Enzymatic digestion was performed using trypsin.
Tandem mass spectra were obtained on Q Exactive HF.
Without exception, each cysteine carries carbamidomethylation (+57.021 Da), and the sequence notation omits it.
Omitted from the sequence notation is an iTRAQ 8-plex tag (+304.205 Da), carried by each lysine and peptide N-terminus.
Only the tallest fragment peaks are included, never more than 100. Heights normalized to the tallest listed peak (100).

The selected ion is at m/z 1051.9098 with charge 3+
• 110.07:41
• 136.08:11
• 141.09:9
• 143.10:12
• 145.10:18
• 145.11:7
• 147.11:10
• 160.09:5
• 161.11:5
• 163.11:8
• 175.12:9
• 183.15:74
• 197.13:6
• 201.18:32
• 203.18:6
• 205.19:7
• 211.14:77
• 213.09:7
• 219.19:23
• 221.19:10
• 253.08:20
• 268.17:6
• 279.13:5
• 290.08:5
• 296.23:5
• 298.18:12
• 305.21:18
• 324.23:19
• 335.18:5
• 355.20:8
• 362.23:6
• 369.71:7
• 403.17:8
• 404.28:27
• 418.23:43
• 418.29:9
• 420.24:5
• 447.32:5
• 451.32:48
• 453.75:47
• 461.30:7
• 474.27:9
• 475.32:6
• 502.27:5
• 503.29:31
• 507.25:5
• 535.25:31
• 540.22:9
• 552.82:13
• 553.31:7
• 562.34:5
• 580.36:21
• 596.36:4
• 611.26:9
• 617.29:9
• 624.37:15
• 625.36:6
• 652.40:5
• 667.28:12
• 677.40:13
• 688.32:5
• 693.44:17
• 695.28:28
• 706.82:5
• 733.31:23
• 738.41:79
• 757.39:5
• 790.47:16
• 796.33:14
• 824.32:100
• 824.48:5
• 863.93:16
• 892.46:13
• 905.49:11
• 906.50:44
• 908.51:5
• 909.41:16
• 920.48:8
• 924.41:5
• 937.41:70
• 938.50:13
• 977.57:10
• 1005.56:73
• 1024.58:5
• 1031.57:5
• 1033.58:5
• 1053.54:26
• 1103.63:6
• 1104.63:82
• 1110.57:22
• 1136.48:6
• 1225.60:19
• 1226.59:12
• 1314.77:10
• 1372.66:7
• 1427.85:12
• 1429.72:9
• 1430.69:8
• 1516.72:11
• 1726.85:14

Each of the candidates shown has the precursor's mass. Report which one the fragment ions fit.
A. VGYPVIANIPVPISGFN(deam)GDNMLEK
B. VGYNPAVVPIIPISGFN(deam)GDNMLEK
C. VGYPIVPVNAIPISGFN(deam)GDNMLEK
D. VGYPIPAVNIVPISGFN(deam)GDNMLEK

(B)
In terms of matched b and y ions, the counts are 16 for A, 21 for B, 18 for C and 16 for D.

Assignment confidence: 0.99
Ions assigned:
136.08,Y immonium
268.17,int(PAV)
298.18,int(PIS)
324.23,int(PII)
355.20,int(PISG)
404.28,b1
451.32,y1
461.30,b2
562.34,y2-H2O
580.36,y2
596.36,a3
617.29,int(PISGFN(deam))
624.37,b3
693.44,y3
738.41,b4
824.48,y4
863.93,y13++
906.50,b6
920.48,y14++
977.57,a7
1005.56,b7
1053.54,y6
1104.63,b8
1110.57,y7
1225.60,y8
1314.77,b10
1372.66,y9
1427.85,b11
1516.72,y11
1726.85,y13